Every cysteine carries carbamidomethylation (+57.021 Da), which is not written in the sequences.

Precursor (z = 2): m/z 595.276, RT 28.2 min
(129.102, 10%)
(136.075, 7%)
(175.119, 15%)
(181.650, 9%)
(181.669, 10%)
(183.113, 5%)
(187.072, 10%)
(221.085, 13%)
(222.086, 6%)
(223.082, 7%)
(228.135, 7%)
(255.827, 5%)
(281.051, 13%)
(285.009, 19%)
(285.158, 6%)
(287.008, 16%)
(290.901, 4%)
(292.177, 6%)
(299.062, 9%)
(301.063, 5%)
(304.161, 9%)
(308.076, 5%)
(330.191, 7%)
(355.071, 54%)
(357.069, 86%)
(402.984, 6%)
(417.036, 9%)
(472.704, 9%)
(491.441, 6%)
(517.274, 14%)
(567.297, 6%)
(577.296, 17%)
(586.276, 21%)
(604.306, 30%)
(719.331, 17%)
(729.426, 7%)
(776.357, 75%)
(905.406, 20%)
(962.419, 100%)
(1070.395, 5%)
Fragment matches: y1 +R (175.119) | y2 +E (304.161) | y5 +GGV (517.274) | y6 +S (604.306) | y7 +D (719.331) | y8 +G (776.357) | y9 +E (905.406) | y10 +G (962.419) | b3 +AGV (228.135) | b4 +G (285.158) | y10-H2O++ (472.704) | p-H2O++ (586.276) | int GE (187.072)
Ranked matches: {"AGVGEGDSGGVER": 0.99}
Modified residues: none; Explained intensity: 48%; Backbone bonds with an ion: 8 of 12; Source protein: ESX-3 secretion system protein EccA3 (eccA3, P9WPI3); Location: 2-14; Species: Mycobacterium tuberculosis

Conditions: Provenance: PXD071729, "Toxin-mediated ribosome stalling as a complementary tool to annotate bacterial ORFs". Taxon: Mycobacterium tuberculosis H37Rv. The proteins were cleaved with trypsin. Instrument: Orbitrap Eclipse.